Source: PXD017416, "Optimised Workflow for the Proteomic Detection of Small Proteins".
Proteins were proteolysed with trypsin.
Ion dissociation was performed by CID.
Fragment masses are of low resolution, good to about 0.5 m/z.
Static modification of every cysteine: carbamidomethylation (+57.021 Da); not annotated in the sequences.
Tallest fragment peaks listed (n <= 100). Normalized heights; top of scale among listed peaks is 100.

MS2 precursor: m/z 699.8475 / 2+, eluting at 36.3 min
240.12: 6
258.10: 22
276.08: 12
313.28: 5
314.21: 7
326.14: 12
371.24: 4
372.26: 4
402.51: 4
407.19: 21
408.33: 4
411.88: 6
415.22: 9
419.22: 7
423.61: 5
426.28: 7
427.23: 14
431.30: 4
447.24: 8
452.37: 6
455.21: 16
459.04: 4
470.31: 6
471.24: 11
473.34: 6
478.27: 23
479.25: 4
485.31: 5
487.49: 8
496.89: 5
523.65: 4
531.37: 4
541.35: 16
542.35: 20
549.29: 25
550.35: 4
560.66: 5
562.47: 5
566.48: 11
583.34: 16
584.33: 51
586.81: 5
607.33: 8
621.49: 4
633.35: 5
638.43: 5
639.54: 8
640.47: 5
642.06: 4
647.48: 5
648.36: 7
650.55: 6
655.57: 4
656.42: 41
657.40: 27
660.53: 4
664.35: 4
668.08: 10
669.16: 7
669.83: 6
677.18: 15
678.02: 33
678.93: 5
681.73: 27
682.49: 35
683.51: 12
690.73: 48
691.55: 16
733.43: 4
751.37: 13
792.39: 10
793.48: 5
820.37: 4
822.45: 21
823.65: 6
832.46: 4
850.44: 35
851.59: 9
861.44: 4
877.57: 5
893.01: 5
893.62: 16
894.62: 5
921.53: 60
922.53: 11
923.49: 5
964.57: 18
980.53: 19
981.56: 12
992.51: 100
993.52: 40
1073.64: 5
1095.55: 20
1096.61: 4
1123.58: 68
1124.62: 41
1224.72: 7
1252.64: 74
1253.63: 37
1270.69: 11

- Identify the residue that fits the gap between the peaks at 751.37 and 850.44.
  The step is 99.07; valine (V) has residue mass 99.07 and matches it.

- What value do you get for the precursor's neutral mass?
  A neutral mass of 1397.680 Da follows from (m/z − 1.00728) × 2.

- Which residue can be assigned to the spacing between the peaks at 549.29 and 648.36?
  The separation is 99.07, consistent with valine (V) at residue mass 99.07.

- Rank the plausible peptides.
  VYRGMGSVAAMEK
Chance of being right: 99%
Close rivals: none in contention

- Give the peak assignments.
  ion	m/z
b(10)	992.51
b(12)	1252.64
b(11)	1123.58
b(9)	921.53
parent-H2O 2+	690.73
b(11) 13C	1124.62
b(10) 13C	993.52
b(12) 13C	1253.63
b(8)	850.44
y(5)	549.29
y(4)	478.27
y(2)-H2O	258.10
y(3)	407.19
a(8)	822.45
a(11)	1095.55
y(10)	980.53
a(10)	964.57
b(7)	751.37
y(2)	276.08
y(10) 13C	981.56
b(9) 13C	922.53
y(8)	792.39
b(8) 13C	851.59
b(5)	607.33
b(3)	419.22
y(6)	648.36
y(8) 13C	793.48
y(5) 13C	550.35
y(3) 13C	408.33
b(6)	664.35
b(8)-H2O	832.46
y(5)-H2O	531.37
b(7)-H2O	733.43
y(4) 13C	479.25